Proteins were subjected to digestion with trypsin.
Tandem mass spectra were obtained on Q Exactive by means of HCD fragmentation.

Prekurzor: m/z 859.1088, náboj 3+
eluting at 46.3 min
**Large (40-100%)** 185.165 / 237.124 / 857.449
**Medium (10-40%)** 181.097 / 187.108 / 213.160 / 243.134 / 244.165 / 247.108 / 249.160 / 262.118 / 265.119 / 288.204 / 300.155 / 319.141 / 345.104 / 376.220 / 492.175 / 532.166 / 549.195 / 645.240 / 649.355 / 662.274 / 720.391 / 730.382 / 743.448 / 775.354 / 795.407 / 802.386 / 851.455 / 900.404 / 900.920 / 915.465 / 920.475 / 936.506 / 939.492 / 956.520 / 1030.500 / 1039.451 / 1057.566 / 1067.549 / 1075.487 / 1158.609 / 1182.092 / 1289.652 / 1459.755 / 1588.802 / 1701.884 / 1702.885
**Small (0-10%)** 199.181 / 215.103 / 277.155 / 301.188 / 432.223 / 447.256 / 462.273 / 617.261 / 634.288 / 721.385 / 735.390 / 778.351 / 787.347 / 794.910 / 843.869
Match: VINDN[+0.9840]FGIIEGLMTTVHATTATQK 0.90; else VIN[+0.9840]DNFGIIEGLMTTVHATTATQK 0.05
The site of the modification is ambiguous.
Elemental formula: C112H183N29O38S; Calculated monoisotopic mass: 2574.3000 Da; Precursor error: +1.8 ppm; Matched intensity: 57%; Backbone bonds with an ion: 15 of 23; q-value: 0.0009; Order not fixed by the main ion series: V1-I2, N3-D4, N5-F6, G7-I8, G11-L12, T22-K24
Marked peaks (first sequence): y3 376.220 | y4 447.256 | y6 649.355 | y7 720.391 | y8 857.449 | y9 956.520 | y10 1057.566 | y11 1158.609 | y12 1289.652 | y14 1459.755 | y14²⁺ 730.382 | y15 1588.802 | y15²⁺ 794.910 | y16 1701.884 | y16²⁺ 851.455 | y18²⁺ 936.506 | y20²⁺ 1067.549 | y22²⁺ 1182.092 | b2 213.160 | y9-NH3 939.492 | y14-H2O²⁺ 721.385 | a2 185.165 | int. IE 243.134 | int. IEG 300.155 | int. NDN[+0.9840] 345.104 | int. NDN[+0.9840]F 492.175 | y15²⁺+i 795.407 | y16+i 1702.885